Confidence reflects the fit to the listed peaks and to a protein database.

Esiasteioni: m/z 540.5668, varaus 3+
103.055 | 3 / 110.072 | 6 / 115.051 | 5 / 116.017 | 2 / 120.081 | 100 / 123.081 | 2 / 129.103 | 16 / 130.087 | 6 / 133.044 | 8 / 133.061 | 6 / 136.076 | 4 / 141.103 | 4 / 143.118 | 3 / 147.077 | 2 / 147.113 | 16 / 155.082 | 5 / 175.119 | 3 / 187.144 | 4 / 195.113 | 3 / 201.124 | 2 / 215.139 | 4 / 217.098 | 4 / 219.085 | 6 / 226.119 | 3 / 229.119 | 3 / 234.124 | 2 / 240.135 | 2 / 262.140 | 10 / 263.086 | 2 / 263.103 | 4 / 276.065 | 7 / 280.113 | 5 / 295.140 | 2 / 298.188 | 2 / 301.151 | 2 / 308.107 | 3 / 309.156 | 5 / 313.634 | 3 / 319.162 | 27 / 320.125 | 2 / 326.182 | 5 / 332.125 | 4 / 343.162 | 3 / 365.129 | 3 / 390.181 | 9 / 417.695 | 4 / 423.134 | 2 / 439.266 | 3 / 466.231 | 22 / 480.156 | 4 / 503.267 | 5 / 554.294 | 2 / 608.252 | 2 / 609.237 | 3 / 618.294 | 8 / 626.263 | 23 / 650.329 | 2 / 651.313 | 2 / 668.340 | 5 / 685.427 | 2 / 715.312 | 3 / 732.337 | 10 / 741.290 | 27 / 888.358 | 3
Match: K(+114.04)M(+15.99)LDNFDC(+57.02)FGDK
Match confidence: 0.99
Other contenders: n/a
Molecular formula: C68H102N18O24S2 | Calculated mass: 1618.6756 Da | Bonds covered: 10 of 11 | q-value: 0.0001 | Source protein: Condensin complex subunit 1 (NCAPD2, Q15021) | Protein positions: 1242-1253 | Observed mass: 1618.679 Da | Stretches of unproven order: K1-M2
Assigned peaks:
immonium F: 120.081
y3+: 319.162
y6+: 741.290
y5+: 626.263
y4+: 466.231
y1+: 147.113
y1-H2O+: 129.103
b5+: 732.337
y2+: 262.140
b2+: 390.181
immonium C(cam): 133.044
b4+: 618.294
internal-DC(+57.02): 276.065
y1-NH3+: 130.087
b2-CH4SO+: 326.182
internal-C(+57.02)F-CO: 280.113
b5-CH4SO+: 668.340
b3+: 503.267
internal-DC(+57.02)FG: 480.156
internal-FD: 263.103
y7+: 888.358
y5++: 313.634
b5-NH3+: 715.312
y5-NH3+: 609.237
b3-CH4SO+: 439.266
internal-LD: 229.119
internal-C(+57.02)F: 308.107
internal-LDN: 343.162
internal-C(+57.02)FG: 365.129
internal-LD-CO: 201.124
internal-FGD: 320.125
y3-H2O+: 301.151
internal-FDC(+57.02): 423.134
b4-CH4SO+: 554.294
y5-H2O+: 608.252

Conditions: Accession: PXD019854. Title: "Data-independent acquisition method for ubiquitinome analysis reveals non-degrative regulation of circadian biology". The sample was obtained from Homo sapiens. Conditions of this sample: strain: U2OS; material: cells; treatment: MG132 (proteasome inhibitor); dose: 10 µM; time: 4 h; medium: DMEM with 10% fetal bovine serum; extract: diGly (K-ε-GG) antibody enrichment; fraction: pool P2. The digest was prepared with trypsin. Instrument used: Q Exactive. Fragmentation used: HCD.